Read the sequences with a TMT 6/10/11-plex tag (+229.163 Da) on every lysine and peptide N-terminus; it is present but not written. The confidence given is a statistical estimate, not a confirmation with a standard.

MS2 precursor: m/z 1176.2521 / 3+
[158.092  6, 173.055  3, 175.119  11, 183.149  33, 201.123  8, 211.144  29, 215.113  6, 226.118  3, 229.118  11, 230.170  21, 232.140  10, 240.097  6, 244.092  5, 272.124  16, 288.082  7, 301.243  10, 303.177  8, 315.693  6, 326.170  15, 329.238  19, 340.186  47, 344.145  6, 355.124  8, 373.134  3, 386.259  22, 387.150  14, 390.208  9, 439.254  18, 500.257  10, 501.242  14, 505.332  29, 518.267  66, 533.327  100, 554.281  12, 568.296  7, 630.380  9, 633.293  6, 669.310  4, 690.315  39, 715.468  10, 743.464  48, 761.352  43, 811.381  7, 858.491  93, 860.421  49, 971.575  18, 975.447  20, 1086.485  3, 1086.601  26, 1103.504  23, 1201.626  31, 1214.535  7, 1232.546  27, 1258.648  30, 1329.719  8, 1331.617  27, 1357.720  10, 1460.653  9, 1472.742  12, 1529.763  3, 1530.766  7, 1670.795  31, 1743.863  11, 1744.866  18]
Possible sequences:
1. VGFPIDLDDGVDGVDLPLEVEQDVAGDQSAGR - 0.99
Calculated mass: 3525.7314 Da; Bond coverage: 29 of 31; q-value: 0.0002
Ion assignments:
  533.327 b3
  858.491 b6
  518.267 y5
  860.421 y9
  743.464 b5
  340.186 int(PLE)
  761.352 y8
  690.315 y7
  183.149 int(PI-28)
  1201.626 b9
  1670.795 y16
  1258.648 b10
  211.144 int(PI)
  505.332 a3
  1331.617 y13
  1232.546 y12
  1086.601 b8
  1103.504 y11
  386.259 b2
  230.170 cleaved tag
  975.447 y10
  329.238 b1
  439.254 int(PIDL)
  1744.866 b15+i
  971.575 b7
  272.124 int(DGV)
  326.170 int(PID)
  387.150 int(DDGV)
  501.242 y5-17
  554.281 int(PIDLD)
  1472.742 b12
  1743.863 b15
  229.118 int(ID)
  175.119 y1
  232.140 y2
  301.243 a1
  715.468 a5
  1357.720 b11
  500.257 y5-18
  630.380 b4
  1460.653 y14
  390.208 y4
  355.124 int(EQD-18)
  303.177 y3
  1329.719 a11
  201.123 int(ID-28)
  288.082 int(DDG)
  1214.535 y12-18
  568.296 int(PLEVE)
  158.092 y1-17
  215.113 y2-17
  344.145 int(DLD)
  633.293 y6
  244.092 int(QD)
  669.310 int(PIDLDD)
  1529.763 b13
  173.055 int(DG)
  1086.485 y11-17
  373.134 int(EQD)

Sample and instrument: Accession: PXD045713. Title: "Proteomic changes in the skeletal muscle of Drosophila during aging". Sample source (organism): Drosophila melanogaster. Proteins were subjected to digestion with trypsin. Mass spectrometer: Orbitrap Fusion. Fragmentation method: HCD.